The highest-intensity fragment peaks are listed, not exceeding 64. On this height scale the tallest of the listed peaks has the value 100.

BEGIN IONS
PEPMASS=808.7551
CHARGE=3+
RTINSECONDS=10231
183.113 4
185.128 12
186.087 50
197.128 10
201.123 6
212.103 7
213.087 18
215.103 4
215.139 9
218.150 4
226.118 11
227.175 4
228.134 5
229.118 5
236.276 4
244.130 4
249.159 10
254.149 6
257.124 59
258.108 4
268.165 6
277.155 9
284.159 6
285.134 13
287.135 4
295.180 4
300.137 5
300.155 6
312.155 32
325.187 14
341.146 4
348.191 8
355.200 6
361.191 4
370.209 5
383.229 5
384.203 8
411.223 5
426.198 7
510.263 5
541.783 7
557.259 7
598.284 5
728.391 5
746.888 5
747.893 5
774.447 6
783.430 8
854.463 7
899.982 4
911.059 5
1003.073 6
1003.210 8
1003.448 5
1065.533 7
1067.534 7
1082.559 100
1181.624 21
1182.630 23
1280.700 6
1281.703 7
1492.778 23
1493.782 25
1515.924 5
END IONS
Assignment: GQAIYLTANPDVVPMALLHNMR - 90%
PTMs: none
Calculated monoisotopic mass: 2423.2454 Da
Precursor mass error: -0.8 ppm
Intensity explained: 72%
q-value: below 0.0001
Species: Chlorobaculum tepidum
Residues the ladder does not order: G1-Q2, Y5-N9, P10-D11, P14-M15, H19-R22
Ions assigned:
mz,ion
1082.559,y9
257.124,b3
186.087,b2
312.155,internal PDV
1493.782,y13 13C
1492.778,y13
1182.630,y10 13C
1181.624,y10
213.087,internal PD
185.128,internal AI
249.159,internal IY-CO
197.128,internal VP
215.139,internal LT
277.155,internal IY
348.191,internal AIY
783.430,y6
1281.703,y11 13C
854.463,y7
1065.533,y9-NH3
557.259,y4
541.783,y9^2+
426.198,internal NPDV
212.103,internal NP
1280.700,y11
411.223,internal PDVV
300.137,internal PMA
370.209,b4
746.888,y13^2+
215.103,internal DV
287.135,internal TAN
227.175,internal LL

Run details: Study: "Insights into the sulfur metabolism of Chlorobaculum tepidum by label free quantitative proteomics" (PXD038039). Organism of origin: Chlorobaculum tepidum TLS. Experimental condition: material: whole cell lysate; time: 20 hours post incubation. The proteins underwent trypsin digestion. Fragmentation type: HCD.